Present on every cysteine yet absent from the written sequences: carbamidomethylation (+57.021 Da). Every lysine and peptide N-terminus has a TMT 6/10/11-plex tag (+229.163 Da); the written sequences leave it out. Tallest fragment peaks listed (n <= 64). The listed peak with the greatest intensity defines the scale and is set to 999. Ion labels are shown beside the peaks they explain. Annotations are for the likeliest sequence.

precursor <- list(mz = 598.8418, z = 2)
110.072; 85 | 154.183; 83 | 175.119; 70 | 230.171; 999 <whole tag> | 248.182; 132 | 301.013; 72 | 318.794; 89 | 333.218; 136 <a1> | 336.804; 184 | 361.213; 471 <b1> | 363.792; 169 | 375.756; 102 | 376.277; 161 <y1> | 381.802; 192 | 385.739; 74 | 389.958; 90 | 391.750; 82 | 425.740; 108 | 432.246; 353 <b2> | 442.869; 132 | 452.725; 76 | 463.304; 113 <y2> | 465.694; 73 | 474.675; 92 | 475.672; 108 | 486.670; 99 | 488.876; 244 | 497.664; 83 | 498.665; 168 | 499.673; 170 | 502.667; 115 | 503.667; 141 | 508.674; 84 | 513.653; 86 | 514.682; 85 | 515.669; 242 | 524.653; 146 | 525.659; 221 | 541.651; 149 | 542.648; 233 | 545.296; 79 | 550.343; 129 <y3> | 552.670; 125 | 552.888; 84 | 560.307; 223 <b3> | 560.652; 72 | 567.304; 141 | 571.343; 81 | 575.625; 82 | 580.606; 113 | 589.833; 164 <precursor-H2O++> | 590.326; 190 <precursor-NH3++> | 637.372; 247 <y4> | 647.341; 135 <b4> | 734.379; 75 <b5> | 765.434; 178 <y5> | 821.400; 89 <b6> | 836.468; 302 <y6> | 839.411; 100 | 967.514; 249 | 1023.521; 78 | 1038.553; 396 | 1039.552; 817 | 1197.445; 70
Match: MAQSSSK
Conf.: 99%
Modifications: only the fixed ones
Molecular formula: C44[13C]8H91N11[15N]2O16S
Calculated monoisotopic mass: 1195.6637 Da
Mass error: +4.5 ppm
Share of listed intensity explained: 37%
Protein: Cullin-1 (Cul1, Q9WTX6)
Location: 411-417
Measured neutral mass: 1195.669 Da

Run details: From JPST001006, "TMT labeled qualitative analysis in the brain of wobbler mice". The sample was obtained from Mus musculus. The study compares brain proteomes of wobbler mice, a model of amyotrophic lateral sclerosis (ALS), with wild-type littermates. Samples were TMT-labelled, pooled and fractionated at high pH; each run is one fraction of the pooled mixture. Brain proteins digested, TMT-labelled, pooled, high-pH reversed-phase fractionated; LC-MS/MS on Q Exactive. Sample details: material: brain; tmt mix: wobbler and wild type; fraction: 12. The protease used was trypsin. The instrument was Q Exactive.